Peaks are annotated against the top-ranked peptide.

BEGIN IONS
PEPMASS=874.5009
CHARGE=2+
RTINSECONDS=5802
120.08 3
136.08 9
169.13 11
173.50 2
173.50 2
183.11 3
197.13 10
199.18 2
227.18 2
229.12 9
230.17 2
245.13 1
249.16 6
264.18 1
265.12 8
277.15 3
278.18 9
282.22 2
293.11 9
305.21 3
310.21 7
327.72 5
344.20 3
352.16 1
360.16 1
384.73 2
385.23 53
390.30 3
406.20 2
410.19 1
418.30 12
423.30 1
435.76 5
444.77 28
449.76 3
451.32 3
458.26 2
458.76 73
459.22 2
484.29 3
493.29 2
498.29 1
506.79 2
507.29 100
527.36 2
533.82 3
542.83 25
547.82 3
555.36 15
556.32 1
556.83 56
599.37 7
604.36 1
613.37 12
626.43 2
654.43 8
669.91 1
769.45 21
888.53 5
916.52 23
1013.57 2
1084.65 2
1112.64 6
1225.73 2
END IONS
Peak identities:
120.08 Imm-F
136.08 Imm-Y
169.13 int. PV-CO
197.13 int. PV
199.18 int. IL-CO
227.18 int. IL
229.12 y2-H2O
245.13 int. FP
249.16 int. LY-CO
265.12 int. YE-CO
277.15 int. LY
293.11 int. YE
305.21 cleaved tag
310.21 int. PVI
344.20 int. FPV
352.16 int. HVD
360.16 int. DFP
390.30 a1
406.20 int. LYE
410.19 y3
418.30 b1
423.30 int. PVIL
459.22 int. VDFP
498.29 b6-H2O^2
507.29 b6^2
527.36 a2
547.82 b7-H2O^2
555.36 b2
556.83 b7^2
604.36 b8-H2O^2
613.37 b8^2
626.43 a3
654.43 b3
669.91 b9^2
769.45 b4
888.53 a5
916.52 b5
1013.57 b6
1084.65 a7
1112.64 b7
1225.73 b8
Leading candidate: [TMTpro]-IHVDFPVILYEV - 0.99
Formula: C79[13C]7H131N15[15N]2O21 | Theoretical neutral mass: 1746.9881 Da | Error: -0.5 ppm | Matched intensity: 61% | Backbone bonds with an ion: 9 of 11 | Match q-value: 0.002 | Source protein: Tumor suppressor 2, mitochondrial calcium regulator (Tusc2, D3Z8Q5) | Species: Rattus norvegicus | Stretches of unproven order: Y10-V12

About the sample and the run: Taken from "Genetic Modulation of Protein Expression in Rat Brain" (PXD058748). Sample source (organism): Rattus norvegicus. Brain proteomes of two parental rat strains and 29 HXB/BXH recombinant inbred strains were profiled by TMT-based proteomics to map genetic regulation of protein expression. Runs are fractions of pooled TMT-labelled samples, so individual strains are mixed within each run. Conditions of this sample: material: whole brain. The enzyme used for digestion was trypsin. Mass spectrometer Orbitrap Fusion, fragmentation HCD.